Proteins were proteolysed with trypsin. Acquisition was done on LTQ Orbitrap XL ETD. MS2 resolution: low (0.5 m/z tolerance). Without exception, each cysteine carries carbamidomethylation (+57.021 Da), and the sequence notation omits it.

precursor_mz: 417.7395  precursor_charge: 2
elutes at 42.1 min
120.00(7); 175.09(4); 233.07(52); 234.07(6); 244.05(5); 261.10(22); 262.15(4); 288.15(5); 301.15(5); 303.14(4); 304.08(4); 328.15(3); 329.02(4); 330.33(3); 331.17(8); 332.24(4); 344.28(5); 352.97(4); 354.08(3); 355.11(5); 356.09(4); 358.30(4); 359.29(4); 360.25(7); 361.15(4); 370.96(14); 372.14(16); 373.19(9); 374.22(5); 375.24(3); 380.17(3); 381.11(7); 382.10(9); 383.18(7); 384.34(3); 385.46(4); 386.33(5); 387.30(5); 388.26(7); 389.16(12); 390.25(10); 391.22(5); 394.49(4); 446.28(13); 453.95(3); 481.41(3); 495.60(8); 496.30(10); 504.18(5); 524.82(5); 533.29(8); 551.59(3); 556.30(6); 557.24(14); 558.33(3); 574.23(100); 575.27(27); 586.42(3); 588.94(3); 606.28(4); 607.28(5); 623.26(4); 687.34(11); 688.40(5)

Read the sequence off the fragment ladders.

The neutral mass calculated from the precursor m/z 417.7395 and charge 2+ is 833.464 Da.

y fragments, read from the C-terminus, starting with one water and one proton (19.018):
y 331.17: +312.15 = a gap consistent with R + R
y 446.28: +115.11 = D
y 574.23: +127.95 = K/Q
y 687.34: +113.11 = L/I
The gap from the last y ion to the whole peptide (MH+) is 147.13, which corresponds to F

From a start of one proton (1.007), the b ions read from the N-terminal end:
b2 261.10: +260.09 = a gap, perhaps E + M, or F + L/I, or L/I + M(+15.99), or P + Y
b3 389.16: +128.06 = K/Q
b4 504.18: +115.02 = D
b5 575.27: +71.09 = A
Last b -> MH+ - H2O (whole peptide): 241.19 = a gap, perhaps K/Q + L/I

These singly charged ions give only part of the sequence: FL(K/Q)DA[241.19 Da]. Each L may be isoleucine.

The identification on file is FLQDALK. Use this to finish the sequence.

241.19: LK, 241.179 by calculation
The peptide's calculated mass is 833.465 Da.

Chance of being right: 99%
Annotation: 233.07 (a2) | 261.10 (b2) | 331.17 (y3) | 372.14 (b3-17) | 389.16 (b3) | 446.28 (y4) | 504.18 (b4) | 556.30 (y5-18) | 557.24 (b5-18 or y5-17) | 574.23 (y5) | 575.27 (b5) | 687.34 (y6)